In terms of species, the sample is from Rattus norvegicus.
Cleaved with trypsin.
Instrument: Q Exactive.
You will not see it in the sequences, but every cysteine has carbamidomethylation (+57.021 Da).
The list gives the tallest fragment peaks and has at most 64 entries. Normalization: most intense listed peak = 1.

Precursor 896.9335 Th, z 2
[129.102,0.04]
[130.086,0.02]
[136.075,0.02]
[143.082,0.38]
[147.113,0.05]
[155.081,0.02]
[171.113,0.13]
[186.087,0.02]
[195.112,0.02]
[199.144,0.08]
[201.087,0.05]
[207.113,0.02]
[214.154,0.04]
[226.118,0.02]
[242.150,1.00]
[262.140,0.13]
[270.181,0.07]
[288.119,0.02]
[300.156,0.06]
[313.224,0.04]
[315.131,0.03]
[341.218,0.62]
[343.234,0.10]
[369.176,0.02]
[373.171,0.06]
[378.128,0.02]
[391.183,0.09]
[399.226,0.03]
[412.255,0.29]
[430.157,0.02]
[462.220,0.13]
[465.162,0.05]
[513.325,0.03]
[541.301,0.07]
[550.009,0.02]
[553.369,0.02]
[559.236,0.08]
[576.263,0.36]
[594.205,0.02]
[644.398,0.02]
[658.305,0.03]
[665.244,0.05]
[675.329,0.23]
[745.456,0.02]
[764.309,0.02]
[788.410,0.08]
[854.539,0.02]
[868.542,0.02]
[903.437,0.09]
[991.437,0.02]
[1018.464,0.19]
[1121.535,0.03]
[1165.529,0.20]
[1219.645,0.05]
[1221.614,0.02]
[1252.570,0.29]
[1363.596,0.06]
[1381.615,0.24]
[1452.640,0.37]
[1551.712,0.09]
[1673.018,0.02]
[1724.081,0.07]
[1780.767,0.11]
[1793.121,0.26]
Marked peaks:
- y1, 147.113
- y2, 262.140
- y3, 391.183
- y4, 462.220
- y5, 576.263
- y6, 675.329
- y7, 788.410
- y8, 903.437
- y9, 1018.464
- y10, 1165.529
- y11, 1252.570
- y12, 1381.615
- y13, 1452.640
- y14, 1551.712
- b1, 143.082
- b2, 242.150
- b3, 341.218
- b4, 412.255
- b5, 541.301
- y1-H2O, 129.102
- y1-NH3, 130.086
- y3-H2O, 373.171
- y5-NH3, 559.236
- y6-NH3, 658.305
- y12-H2O, 1363.596
- a2, 214.154
- a3, 313.224
- int(VA), 171.113
- int(NA), 186.087
- int(VV), 199.144
- int(AE), 201.087
- int(VVA), 270.181
- int(AES), 288.119
- int(VAE), 300.156
- int(NAE), 315.131
- int(FDD), 378.128
- int(VVAE), 399.226
- int(NAED), 430.157
- int(SFDD), 465.162
Best candidate: [Carbamyl]-VVVAESFDDIVNAEDK, probability 0.90
Molecular formula: C77H121N19O30
Mass error: -0.1 ppm
Share of listed intensity explained: 85%
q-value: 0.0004
From protein: Protein disulfide-isomerase A3 (Pdia3, P11598)
Residues: 380-395
Protein's organism: Rattus norvegicus
Observed mass: 1791.852 Da
Residues whose order the peaks leave open: none